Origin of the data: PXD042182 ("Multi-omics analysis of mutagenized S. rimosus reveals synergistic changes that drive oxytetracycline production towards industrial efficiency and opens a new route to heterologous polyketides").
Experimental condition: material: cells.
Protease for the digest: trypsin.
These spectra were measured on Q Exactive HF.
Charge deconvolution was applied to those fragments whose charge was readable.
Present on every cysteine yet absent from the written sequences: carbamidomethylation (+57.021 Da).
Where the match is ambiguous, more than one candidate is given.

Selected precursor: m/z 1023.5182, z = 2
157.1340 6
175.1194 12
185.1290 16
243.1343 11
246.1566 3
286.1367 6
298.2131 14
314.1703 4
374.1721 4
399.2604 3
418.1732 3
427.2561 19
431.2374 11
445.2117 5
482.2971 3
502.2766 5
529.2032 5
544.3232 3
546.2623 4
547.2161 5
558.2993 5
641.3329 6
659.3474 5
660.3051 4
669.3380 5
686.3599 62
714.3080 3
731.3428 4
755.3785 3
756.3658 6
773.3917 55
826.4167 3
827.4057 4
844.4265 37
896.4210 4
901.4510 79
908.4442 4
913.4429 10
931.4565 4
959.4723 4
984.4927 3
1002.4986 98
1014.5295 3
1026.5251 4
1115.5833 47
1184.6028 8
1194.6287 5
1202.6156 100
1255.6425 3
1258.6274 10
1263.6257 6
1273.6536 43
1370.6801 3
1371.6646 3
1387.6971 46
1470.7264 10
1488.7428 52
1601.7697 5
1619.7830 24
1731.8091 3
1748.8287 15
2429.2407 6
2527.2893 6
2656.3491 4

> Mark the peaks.
* 175.1194 = y1+ +R
* 246.1566 = y2+ +A
* 431.2374 = y5+ +GGA
* 502.2766 = y6+ +A
* 686.3599 = y8+ +PS
* 901.4510 = y11+ +GAS
* 1002.4986 = y12+ +T
* 1115.5833 = y13+ +L
* 1387.6971 = y16+ +NAS
* 1488.7428 = y17+ +T
* 1619.7830 = y18+ +M
* 1748.8287 = y19+ +E
* 185.1290 = b2+ +AL
* 298.2131 = b3+ +I
* 427.2561 = b4+ +E
* 558.2993 = b5+ +M
* 659.3474 = b6+ +T
* 773.3917 = b7+ +N
* 844.4265 = b8+ +A
* 931.4565 = b9+ +S
* 1202.6156 = b12+ +LTG
* 1273.6536 = b13+ +A
* 669.3380 = y8-NH3+
* 984.4927 = y12-H2O+
* 1370.6801 = y16-NH3+
* 1470.7264 = y17-H2O+
* 1601.7697 = y18-H2O+
* 1731.8091 = y19-NH3+
* 641.3329 = b6-H2O+
* 755.3785 = b7-H2O+
* 756.3658 = b7-NH3+
* 826.4167 = b8-H2O+
* 827.4057 = b8-NH3+
* 913.4429 = b9-H2O+
* 1026.5251 = b10-H2O+
* 1184.6028 = b12-H2O+
* 1255.6425 = b13-H2O+
* 157.1340 = a2+
* 399.2604 = a4+
* 243.1343 = internal IE

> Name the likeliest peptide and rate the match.
1) ALIEMTNASLTGASPSAGGAAR 0.99

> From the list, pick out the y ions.
y1, y2, y5, y6, y8, y11, y12, y13, y16, y17, y18 and y19.

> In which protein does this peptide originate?
Oxytetracycline polyketide synthase acyl carrier protein (SRIMR7_02405, A0ABY3YSS7), residues 72 to 93.

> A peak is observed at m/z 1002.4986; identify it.
The signal at m/z 1002.4986 is annotated y12+: the last 12 residues (TGASPSAGGAAR), charge 1+.